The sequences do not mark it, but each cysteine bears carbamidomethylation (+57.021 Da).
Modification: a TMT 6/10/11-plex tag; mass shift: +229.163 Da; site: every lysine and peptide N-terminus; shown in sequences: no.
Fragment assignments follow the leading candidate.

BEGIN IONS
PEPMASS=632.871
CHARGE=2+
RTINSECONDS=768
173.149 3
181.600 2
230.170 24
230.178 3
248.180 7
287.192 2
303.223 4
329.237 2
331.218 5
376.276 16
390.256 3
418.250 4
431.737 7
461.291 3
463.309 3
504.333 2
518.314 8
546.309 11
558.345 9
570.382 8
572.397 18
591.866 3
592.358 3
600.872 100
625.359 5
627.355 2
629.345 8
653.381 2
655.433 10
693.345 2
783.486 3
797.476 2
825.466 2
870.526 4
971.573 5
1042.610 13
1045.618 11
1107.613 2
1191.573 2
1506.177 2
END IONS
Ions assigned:
mz,ion
600.87,precursor-CH4SO^2+
230.17,whole tag
572.40,y3
376.28,y1
546.31,b3
655.43,y4-CH4SO
629.35,b4-CH4SO
518.31,a3
331.22,b1
418.25,b2
870.53,y6-CH4SO
303.22,a1
390.26,a2
825.47,b6-CH4SO
693.35,b4
Candidate peptides:
1) TSQM(+15.99)PVK (95%)
PTMs: oxidation on M4
Chemical formula: C49[13C]8H99N11[15N]2O16S
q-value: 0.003
Protein's organism: Rattus norvegicus
Neutral mass: 1263.727 Da

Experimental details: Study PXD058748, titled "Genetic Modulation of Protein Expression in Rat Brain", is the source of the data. Source organism: Rattus norvegicus. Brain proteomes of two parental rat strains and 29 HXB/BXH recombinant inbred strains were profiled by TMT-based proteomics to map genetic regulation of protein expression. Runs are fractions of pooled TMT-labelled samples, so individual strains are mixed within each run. The sample: material: whole brain. Proteins were proteolysed with trypsin. Instrument used: Orbitrap Fusion. Fragmentation used: HCD.